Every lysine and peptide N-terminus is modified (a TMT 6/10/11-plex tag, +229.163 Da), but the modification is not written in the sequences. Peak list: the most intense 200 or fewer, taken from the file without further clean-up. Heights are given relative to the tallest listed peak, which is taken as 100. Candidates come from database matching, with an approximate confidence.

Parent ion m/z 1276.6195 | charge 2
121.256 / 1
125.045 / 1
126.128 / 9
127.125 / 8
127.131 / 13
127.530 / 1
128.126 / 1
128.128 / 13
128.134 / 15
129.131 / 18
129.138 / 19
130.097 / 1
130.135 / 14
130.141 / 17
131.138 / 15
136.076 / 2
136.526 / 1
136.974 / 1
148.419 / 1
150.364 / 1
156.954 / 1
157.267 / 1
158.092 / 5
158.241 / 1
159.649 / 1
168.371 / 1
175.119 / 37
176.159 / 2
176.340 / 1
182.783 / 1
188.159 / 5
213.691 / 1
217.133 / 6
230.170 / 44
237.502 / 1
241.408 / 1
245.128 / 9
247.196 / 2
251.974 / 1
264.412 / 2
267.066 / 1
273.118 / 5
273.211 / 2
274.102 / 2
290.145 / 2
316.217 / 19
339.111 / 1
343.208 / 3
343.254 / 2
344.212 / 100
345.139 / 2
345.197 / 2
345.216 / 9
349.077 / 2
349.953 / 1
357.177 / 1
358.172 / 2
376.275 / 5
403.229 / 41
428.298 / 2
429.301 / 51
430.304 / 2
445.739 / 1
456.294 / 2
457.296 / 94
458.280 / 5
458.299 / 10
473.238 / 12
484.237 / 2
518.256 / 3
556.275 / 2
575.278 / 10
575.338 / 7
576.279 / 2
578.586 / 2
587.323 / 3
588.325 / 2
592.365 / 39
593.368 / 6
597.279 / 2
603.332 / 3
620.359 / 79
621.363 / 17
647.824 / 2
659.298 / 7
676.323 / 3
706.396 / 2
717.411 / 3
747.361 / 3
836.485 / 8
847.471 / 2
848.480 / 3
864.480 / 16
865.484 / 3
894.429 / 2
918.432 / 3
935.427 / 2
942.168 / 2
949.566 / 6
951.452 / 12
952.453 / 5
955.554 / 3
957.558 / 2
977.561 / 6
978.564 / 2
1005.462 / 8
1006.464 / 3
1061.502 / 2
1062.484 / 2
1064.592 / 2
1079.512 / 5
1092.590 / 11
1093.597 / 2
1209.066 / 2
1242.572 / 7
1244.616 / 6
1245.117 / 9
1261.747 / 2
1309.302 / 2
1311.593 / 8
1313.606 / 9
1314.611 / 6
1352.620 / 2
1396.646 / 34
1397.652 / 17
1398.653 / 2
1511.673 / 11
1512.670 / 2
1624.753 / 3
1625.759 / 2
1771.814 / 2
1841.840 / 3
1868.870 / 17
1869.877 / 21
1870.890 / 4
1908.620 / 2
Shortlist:
  NLYPFIDM[Oxidation]AYQGFATGDIDR	99%
Modifications: oxidation on M8
Calculated monoisotopic mass: 2551.2256 Da
Bonds covered: 19 of 19
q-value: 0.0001
Neutral mass: 2551.224 Da
Order not shown by the fragments: none
Peaks accounted for:
- 126.128: reporter ion
- 127.125: reporter ion
- 127.131: reporter ion
- 128.126: reporter ion
- 128.128: reporter ion
- 128.134: reporter ion
- 129.131: reporter ion
- 129.138: reporter ion
- 130.135: reporter ion
- 130.141: reporter ion
- 131.138: reporter ion
- 136.076: immonium Y
- 158.092: y1-NH3
- 175.119: y1
- 217.133: PF-CO internal
- 230.170: intact tag
- 245.128: PF internal
- 273.118: y2-NH3
- 274.102: TGD internal
- 290.145: y2
- 316.217: a1
- 344.212: b1
- 345.139: ATGD internal
- 345.216: b1 isotope
- 403.229: y3
- 429.301: a2
- 430.304: a2 isotope
- 457.296: b2
- 458.299: b2 isotope
- 473.238: PFID internal
- 518.256: y4
- 575.278: y5
- 576.279: y5 isotope
- 592.365: a3
- 593.368: a3 isotope
- 603.332: b3-NH3
- 620.359: b3
- 621.363: b3 isotope
- 659.298: y6-NH3
- 676.323: y6
- 717.411: b4
- 747.361: y7
- 836.485: a5
- 864.480: b5
- 865.484: b5 isotope
- 894.429: y8
- 949.566: a6
- 951.452: y9
- 952.453: y9 isotope
- 977.561: b6
- 978.564: b6 isotope
- 1061.502: y10-H2O
- 1062.484: y10-NH3
- 1064.592: a7
- 1079.512: y10
- 1092.590: b7
- 1093.597: b7 isotope
- 1242.572: y11
- 1244.616: parent-CH4SO²⁺
- 1245.117: parent-CH4SO²⁺ isotope
- 1313.606: y12
- 1314.611: y12 isotope
- 1396.646: y13-CH4SO
- 1397.652: y13-CH4SO isotope
- 1398.653: y13-CH4SO 2nd isotope
- 1511.673: y14-CH4SO
- 1512.670: y14-CH4SO isotope
- 1624.753: y15-CH4SO
- 1625.759: y15-CH4SO isotope
- 1771.814: y16-CH4SO
- 1868.870: y17-CH4SO
- 1869.877: y17-CH4SO isotope
- 1870.890: y17-CH4SO 2nd isotope

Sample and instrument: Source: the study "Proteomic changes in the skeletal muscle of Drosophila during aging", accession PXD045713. This one is from Drosophila melanogaster. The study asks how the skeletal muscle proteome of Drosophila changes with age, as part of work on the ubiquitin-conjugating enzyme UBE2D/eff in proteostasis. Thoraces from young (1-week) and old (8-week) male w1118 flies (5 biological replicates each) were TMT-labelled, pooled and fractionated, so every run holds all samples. Experimental condition: run type: fraction series; strain: w1118; material: thorax (skeletal muscle), male; mixed conditions: age 1 week and 8 weeks; fraction: 6. Digest: trypsin. The measurements used Orbitrap Fusion as the mass spectrometer and HCD for fragmentation.